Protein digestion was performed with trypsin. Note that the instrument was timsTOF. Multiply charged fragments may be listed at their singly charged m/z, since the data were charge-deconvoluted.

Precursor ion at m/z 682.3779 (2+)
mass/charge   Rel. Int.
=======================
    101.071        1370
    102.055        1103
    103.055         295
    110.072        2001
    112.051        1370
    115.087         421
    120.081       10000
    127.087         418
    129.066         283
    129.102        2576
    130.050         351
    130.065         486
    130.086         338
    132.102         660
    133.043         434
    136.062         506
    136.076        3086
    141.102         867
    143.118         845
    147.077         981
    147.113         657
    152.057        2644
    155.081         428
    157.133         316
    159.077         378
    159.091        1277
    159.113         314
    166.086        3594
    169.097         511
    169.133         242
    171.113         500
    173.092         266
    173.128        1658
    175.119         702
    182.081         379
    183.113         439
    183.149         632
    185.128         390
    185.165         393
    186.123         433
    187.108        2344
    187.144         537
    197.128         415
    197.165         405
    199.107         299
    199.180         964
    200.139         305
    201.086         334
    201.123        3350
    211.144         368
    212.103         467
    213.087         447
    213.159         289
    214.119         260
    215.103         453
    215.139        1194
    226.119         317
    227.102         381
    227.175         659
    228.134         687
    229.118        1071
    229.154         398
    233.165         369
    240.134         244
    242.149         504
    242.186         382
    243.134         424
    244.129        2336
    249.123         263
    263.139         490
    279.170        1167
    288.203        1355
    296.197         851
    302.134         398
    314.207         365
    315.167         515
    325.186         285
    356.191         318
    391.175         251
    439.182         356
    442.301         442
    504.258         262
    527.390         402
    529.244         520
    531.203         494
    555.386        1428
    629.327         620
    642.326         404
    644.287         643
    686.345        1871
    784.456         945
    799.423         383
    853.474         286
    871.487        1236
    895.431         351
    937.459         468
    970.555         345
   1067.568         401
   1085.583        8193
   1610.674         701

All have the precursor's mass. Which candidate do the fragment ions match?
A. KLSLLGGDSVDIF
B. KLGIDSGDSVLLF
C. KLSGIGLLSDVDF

Candidate A.

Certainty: 99%
Fragment ions: 120.08 Imm-F | 1085.58 b11 | 166.09 y1 | 555.39 b5 | 871.49 b9 | 279.17 y2 | 784.46 b8 | 296.20 int LSL-H2O | 228.13 int LGG | 442.30 b4 | 527.39 a5 | 1067.57 b11-H2O | 302.13 int DSV | 242.19 b2 | 314.21 int LSL | 970.56 b10 | 853.47 b9-H2O